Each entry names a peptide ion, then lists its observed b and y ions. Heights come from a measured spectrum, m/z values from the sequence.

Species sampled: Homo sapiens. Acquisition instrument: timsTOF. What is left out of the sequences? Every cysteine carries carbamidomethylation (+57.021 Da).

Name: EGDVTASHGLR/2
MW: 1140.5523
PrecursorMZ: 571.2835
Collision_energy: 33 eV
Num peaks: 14
288.203 266 y2
302.098 136 b3
345.224 238 y3
482.283 186 y4
502.214 238 b5
569.315 999 y5
640.353 232 y6
660.284 142 b7
741.400 978 y7
797.342 99 b8
840.469 148 y8
854.364 158 b9
955.496 238 y9
1012.517 192 y10

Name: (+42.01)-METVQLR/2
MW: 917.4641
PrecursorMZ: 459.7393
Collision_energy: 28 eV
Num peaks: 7
288.203 313 y2
303.101 259 b2
404.149 170 b3
416.262 435 y3
515.330 891 y4
616.378 888 y5
745.420 999 y6

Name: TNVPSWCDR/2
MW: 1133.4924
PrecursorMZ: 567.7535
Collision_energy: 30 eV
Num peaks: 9
216.098 162 b2
290.146 96 y2
315.166 239 b3
412.219 165 b4
450.177 108 y3
636.256 114 y4
723.288 395 y5
820.341 999 y6
919.409 135 y7

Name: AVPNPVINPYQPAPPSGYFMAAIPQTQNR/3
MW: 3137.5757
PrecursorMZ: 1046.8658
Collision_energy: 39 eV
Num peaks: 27
289.162 153 y2
372.193 194 y6++
382.208 77 b4
428.735 116 y7++
518.268 116 y4
565.293 131 y10++
578.330 104 b6
638.827 133 y11++
646.327 59 y5
691.414 303 b7
743.379 999 y6
805.457 127 b8
856.464 70 y7
889.438 371 y16++
927.501 160 y8
973.483 137 y18++
998.538 171 y9
1037.512 110 y19++
1065.573 68 b10
1129.578 197 y10
1167.570 81 y21++
1193.631 36 b11
1224.592 230 y22++
1276.647 134 y11
1361.721 126 b13
1439.710 56 y12
1699.880 66 b17

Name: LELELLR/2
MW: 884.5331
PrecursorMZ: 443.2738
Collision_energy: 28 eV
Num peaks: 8
243.134 364 b2
288.203 599 y2
356.218 249 b3
401.287 447 y3
485.261 143 b4
530.330 995 y4
643.414 999 y5
772.456 898 y6

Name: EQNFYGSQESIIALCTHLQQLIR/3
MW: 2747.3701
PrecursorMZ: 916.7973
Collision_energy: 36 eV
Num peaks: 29
258.108 327 b2
372.151 335 b3
504.801 196 y8++
519.220 548 b4
529.346 285 y4
584.816 387 y9++
641.358 313 y10++
657.404 205 y5
676.877 188 y11++
682.283 327 b5
733.419 221 y12++
739.305 232 b6
770.488 136 y6
789.961 235 y13++
833.477 160 y14++
897.998 208 y15++
907.547 144 y7
954.395 102 b8
962.028 296 y16++
1005.544 487 y17++
1008.595 232 y8
1034.054 999 y18++
1115.586 315 y19++
1168.625 205 y9
1189.120 282 y20++
1246.142 836 y21++
1281.710 149 y10
1352.747 116 y11
1396.638 155 b12

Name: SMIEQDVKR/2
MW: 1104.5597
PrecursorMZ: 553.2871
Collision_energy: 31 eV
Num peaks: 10
219.080 325 b2
303.214 191 y2
332.164 346 b3
402.282 537 y3
461.206 346 b4
517.309 999 y4
645.368 124 y5
704.292 307 b6
774.410 942 y6
887.495 381 y7

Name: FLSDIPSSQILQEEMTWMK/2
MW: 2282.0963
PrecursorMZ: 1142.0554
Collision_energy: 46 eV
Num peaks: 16
261.160 363 b2
463.219 710 b4
464.233 999 y3
565.280 578 y4
576.303 818 b5
696.321 595 y5
760.388 363 b7
825.363 248 y6
847.420 330 b8
954.406 694 y7
975.478 421 b9
1088.562 206 b10
1195.549 264 y9
1308.633 380 y10
1329.705 272 b12
1458.747 256 b13

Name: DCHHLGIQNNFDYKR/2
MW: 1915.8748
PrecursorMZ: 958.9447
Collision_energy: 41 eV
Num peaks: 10
413.124 999 b3
466.277 841 y3
550.183 541 b4
663.267 766 b5
833.372 566 b7
956.458 699 y7
1075.474 250 b9
1197.601 300 y9
1254.623 275 y10
1614.675 691 b13

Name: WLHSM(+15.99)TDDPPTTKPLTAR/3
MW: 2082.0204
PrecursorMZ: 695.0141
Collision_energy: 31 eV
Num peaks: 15
246.156 330 y2
492.795 480 y9++
541.322 999 y10++
557.341 462 y5
598.835 326 y11++
685.436 150 y6
786.483 150 y7
823.906 526 y15++
887.372 175 b7
887.531 165 y8
892.436 308 y16++
984.584 125 y9
1002.399 143 b8
1081.636 118 y10
1398.599 265 b12

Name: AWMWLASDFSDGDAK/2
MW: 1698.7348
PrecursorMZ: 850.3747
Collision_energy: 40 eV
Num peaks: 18
258.124 905 b2
333.177 119 y3
389.164 864 b3
390.198 174 y4
505.225 197 y5
575.244 219 b4
592.257 148 y6
688.328 493 b5
739.326 190 y7
759.365 345 b6
846.397 284 b7
854.353 277 y8
941.385 474 y9
961.424 180 b8
1012.422 999 y10
1125.506 864 y11
1311.585 290 y12
1442.626 226 y13

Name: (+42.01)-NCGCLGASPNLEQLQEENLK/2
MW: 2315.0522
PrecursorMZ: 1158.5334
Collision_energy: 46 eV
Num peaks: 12
374.240 392 y3
534.144 336 b4
632.325 368 y5
647.228 496 b5
704.249 999 b6
775.286 464 b7
862.318 256 b8
873.468 336 y7
1186.498 400 b11
1315.541 527 b12
1357.696 312 y11
1541.781 647 y13

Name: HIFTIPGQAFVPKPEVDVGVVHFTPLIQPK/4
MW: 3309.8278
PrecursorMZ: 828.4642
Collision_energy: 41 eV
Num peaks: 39
244.166 619 y2
251.150 445 b2
355.205 361 b6++
372.224 780 y3
398.219 387 b3
483.264 999 b9++
485.308 329 y4
499.266 606 b4
540.814 625 y9++
556.798 677 b10++
590.348 825 y10++
598.392 554 y5
606.332 554 b11++
612.350 567 b5
668.393 651 y12++
695.445 554 y6
709.403 735 b6
717.927 470 y13++
766.425 284 b7
767.432 470 b14++
796.493 548 y7
881.488 168 b16++
894.483 271 b8
938.022 619 y17++
939.001 168 b17++
943.561 367 y8
965.520 374 b9
988.536 580 b18++
1017.046 309 b19++
1050.596 580 y19++
1080.620 728 y9
1100.130 683 y20++
1112.589 638 b10
1173.665 483 y21++
1179.688 509 y10
1211.657 509 b11
1301.723 702 y24++
1350.250 638 y25++
1436.805 232 b13

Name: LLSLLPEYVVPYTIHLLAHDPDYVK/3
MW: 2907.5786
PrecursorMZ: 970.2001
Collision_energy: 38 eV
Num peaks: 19
314.207 461 b3
427.292 587 b4
540.376 874 b5
621.324 564 y5
637.428 112 b6
873.410 291 y7
891.465 350 y15++
929.534 318 b8
940.999 287 y16++
944.447 166 y8
990.533 269 y17++
1028.603 166 b9
1072.065 457 y18++
1127.671 206 b10
1136.586 340 y19++
1144.638 497 b20++
1185.112 999 y20++
1241.654 385 y21++
1341.713 318 y23++